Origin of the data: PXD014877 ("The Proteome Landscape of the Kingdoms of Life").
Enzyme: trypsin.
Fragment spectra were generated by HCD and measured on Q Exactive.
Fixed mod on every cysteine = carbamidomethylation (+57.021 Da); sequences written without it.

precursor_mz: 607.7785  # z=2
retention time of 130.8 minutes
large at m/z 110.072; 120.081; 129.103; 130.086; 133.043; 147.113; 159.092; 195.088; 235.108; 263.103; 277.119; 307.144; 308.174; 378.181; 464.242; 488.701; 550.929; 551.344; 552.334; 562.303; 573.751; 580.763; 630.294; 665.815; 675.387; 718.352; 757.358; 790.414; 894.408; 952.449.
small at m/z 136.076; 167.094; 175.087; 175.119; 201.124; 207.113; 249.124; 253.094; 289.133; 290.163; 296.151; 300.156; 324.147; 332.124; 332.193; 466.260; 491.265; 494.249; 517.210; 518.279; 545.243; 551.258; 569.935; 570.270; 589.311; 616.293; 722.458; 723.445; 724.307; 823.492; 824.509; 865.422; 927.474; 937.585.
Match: DFSFEAWNAK
Estimated probability: 99%
Molecular formula: C57H75N13O17 | Precursor mass error: +1.7 ppm | Explained intensity: 27% | Bonds covered: 7 of 9 | Protein match: Ral transcription factor IIi (GTF2I, A0A8V1ALY0) | Location: 712-721 | Protein's organism: Gallus gallus | Neutral mass: 1213.542 Da | Residues the ladder does not order: D1-F2, N8-A9
Peak assignments: 120.08 [immonium F], 129.10 [y1-H2O], 130.09 [y1-NH3], 147.11 [y1], 159.09 [immonium W], 201.12 [y2-NH3], 235.11 [a2], 263.10 [b2], 332.12 [b3-H2O], 332.19 [y3], 518.28 [y4], 589.31 [y5], 718.35 [y6], 865.42 [y7], 952.45 [y8]